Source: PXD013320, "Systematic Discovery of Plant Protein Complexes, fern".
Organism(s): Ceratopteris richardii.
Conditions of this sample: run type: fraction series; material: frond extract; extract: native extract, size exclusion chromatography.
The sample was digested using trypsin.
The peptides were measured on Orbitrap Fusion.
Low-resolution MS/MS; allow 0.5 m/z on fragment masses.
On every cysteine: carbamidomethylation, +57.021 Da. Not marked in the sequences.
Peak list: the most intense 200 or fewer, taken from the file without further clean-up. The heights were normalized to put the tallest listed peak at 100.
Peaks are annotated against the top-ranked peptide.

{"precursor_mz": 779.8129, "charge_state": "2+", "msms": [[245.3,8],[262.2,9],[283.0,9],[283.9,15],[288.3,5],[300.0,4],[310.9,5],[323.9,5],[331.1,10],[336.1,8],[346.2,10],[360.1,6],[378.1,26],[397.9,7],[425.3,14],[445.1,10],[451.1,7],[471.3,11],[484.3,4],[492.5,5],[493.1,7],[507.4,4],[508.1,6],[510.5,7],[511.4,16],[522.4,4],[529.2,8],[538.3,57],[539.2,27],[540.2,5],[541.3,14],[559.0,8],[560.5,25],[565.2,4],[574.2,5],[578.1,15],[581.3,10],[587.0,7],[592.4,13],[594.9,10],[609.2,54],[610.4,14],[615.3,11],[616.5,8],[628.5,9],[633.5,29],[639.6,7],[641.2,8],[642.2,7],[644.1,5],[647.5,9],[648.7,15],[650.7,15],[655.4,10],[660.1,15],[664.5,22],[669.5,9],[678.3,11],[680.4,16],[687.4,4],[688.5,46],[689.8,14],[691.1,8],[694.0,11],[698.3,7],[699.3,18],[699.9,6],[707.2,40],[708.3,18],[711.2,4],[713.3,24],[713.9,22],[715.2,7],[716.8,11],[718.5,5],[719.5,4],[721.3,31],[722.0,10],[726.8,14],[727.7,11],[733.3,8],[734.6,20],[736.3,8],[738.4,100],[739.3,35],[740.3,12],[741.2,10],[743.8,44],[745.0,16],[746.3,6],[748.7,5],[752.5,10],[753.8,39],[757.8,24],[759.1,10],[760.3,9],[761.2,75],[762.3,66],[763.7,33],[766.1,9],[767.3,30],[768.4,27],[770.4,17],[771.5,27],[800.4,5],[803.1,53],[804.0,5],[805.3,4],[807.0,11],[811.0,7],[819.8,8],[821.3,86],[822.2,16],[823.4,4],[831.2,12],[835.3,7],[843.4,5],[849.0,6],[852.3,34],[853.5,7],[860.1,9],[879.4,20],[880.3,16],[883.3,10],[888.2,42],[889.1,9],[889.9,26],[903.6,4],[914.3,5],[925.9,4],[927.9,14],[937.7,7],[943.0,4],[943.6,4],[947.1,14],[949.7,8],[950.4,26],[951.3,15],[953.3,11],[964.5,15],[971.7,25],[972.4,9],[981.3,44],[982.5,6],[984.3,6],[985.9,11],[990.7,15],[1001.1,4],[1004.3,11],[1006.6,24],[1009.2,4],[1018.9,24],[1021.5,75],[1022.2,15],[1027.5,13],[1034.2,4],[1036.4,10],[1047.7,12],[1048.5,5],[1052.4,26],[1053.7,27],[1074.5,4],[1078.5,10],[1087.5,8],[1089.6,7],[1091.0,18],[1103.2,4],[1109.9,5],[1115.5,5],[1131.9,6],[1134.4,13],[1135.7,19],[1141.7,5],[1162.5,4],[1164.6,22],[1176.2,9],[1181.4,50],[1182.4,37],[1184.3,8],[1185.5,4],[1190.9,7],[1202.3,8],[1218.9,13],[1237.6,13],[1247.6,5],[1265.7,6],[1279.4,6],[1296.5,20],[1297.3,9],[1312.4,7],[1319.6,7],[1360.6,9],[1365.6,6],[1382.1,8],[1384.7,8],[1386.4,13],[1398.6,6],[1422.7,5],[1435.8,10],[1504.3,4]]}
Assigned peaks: 378.1 y_3+; 578.1 y_5+; 707.2 y_6+; 821.3 y_7+; 950.4 y_8+; 1021.5 y_9+; 1134.4 y_10+; 310.9 b_2+; 425.3 b_3+; 538.3 b_4+; 609.2 b_5+; 738.4 b_6+; 852.3 b_7+; 981.3 b_8+; 1052.4 b_9+; 1181.4 b_10+; 1296.5 b_11+; 360.1 y_3-H2O+; 835.3 b_7-NH3+; 1279.4 b_11-NH3+; 283.0 a_2+; 581.3 a_5+; 539.2 b_4+ isotope; 610.4 b_5+ isotope; 708.3 y_6+ isotope; 739.3 b_6+ isotope; 822.2 y_7+ isotope; 853.5 b_7+ isotope; 951.3 y_8+ isotope; 1182.4 b_10+ isotope; 1297.3 b_11+ isotope
Candidate: YFNIAENEAEDED (0.99)
Modifications: none
Chemical formula: C66H91N15O29
Monoisotopic mass: 1557.6107 Da
Share of listed intensity explained: 30%
Observed mass: 1557.611 Da
Residues whose order the peaks leave open: Y1-F2, E12-D13